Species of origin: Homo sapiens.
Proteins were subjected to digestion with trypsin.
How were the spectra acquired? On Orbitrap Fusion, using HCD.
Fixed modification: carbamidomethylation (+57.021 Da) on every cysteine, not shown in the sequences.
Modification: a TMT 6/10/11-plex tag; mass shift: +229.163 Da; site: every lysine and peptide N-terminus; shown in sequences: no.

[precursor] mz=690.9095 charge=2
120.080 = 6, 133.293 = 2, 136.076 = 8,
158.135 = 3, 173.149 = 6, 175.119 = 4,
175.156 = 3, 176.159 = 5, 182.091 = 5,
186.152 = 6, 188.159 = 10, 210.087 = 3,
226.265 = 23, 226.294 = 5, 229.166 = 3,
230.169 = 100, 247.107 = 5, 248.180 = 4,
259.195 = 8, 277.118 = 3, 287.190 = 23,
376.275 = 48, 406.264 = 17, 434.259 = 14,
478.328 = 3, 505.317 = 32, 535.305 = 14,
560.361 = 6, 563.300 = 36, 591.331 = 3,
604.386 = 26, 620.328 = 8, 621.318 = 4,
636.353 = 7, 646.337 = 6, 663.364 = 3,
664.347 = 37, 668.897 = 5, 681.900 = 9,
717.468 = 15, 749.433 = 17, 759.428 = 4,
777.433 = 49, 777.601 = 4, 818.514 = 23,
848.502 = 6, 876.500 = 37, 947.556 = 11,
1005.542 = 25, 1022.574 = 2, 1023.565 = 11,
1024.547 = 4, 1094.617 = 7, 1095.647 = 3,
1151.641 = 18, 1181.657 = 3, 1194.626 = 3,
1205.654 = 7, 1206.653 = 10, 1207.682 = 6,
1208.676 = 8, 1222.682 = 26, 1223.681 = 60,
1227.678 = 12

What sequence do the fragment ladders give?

With a charge of 2+, the precursor at m/z 690.9095 amounts to 1379.804 Da as a neutral molecule.

For the y series, read from the C-terminus and start from water plus a proton (19.018):
y1 376.275: +357.257 = K(+229.16)
y2 505.317: +129.042 = E
y3 604.386: +99.069 = V
y4 717.468: +113.082 = L/I
y5 818.514: +101.046 = T
y6 947.556: +129.042 = E
y7 1094.617: +147.061 = F
Beyond the last y ion, up to the whole peptide (MH+): 286.19 = G with the terminal +229.16

b ions in order from the N-terminus, measured from a proton (1.007):
b1 287.190: +286.183 = G with the terminal +229.16
b2 434.259: +147.069 = F
b3 563.300: +129.041 = E
b4 664.347: +101.047 = T
b5 777.433: +113.086 = L/I
b6 876.500: +99.067 = V
b7 1005.542: +129.042 = E
MH+ less water exceeds the last b ion by 357.26, corresponding to K(+229.16)

Match = GFETLVEK, mass (calc.) = 1379.807 Da. The masses do not tell L from I, so that choice is not read from the ladders.

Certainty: 0.99
Fragment annotation: Imm-F (120.080) | intact tag (230.169) | a1+ (259.195) | internal FE (277.118) | b1+ (287.190) | y1+ (376.275) | a2+ (406.264) | b2+ (434.259) | y2+ (505.317) | a3+ (535.305) | b3+ (563.300) | y3+ (604.386) | a4+ (636.353) | b4-H2O+ (646.337) | b4+ (664.347) | precursor-H2O++ (681.900) | y4+ (717.468) | a5+ (749.433) | b5-H2O+ (759.428) | b5+ (777.433) | y5+ (818.514) | a6+ (848.502) | b6+ (876.500) | y6+ (947.556) | b7+ (1005.542) | y7+ (1094.617)